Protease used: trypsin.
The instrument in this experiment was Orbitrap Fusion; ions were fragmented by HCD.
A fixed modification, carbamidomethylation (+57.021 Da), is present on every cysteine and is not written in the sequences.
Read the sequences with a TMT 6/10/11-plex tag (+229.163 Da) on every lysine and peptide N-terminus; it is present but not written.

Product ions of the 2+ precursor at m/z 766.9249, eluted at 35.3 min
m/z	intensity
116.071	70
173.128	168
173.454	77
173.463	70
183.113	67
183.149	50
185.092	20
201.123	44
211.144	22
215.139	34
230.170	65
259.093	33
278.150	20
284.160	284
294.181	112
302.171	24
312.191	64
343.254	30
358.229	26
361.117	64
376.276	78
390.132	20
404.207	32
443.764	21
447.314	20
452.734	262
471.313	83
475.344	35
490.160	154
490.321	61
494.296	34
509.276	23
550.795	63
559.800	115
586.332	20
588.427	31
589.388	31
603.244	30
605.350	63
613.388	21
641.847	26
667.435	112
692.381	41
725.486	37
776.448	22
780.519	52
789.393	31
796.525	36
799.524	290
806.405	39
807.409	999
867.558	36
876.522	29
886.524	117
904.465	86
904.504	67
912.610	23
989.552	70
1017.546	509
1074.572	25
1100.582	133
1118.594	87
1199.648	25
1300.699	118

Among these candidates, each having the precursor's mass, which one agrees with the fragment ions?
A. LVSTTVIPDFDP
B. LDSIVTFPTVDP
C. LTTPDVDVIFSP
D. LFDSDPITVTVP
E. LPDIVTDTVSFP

Answer: D
Matched fragment ions of the b and y series: 2 for A, 2 for B, 2 for C, 10 for D and 2 for E.

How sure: 99%
Annotation:
116.071,y1
173.128,int(TV-CO)
183.113,int(TV-H2O)
183.149,int(PI-CO)
201.123,int(TV)
211.144,int(PI)
215.139,y2
230.170,intact tag
284.160,int(TVT-H2O)
294.181,int(PIT-H2O)
302.171,int(TVT)
312.191,int(PIT)
343.254,b1
490.321,b2
605.350,b3
692.381,b4
789.393,b5-H2O
807.409,b5
904.465,b6
989.552,a7
1017.546,b7
1100.582,b8-H2O
1118.594,b8
1199.648,b9-H2O
1300.699,b10-H2O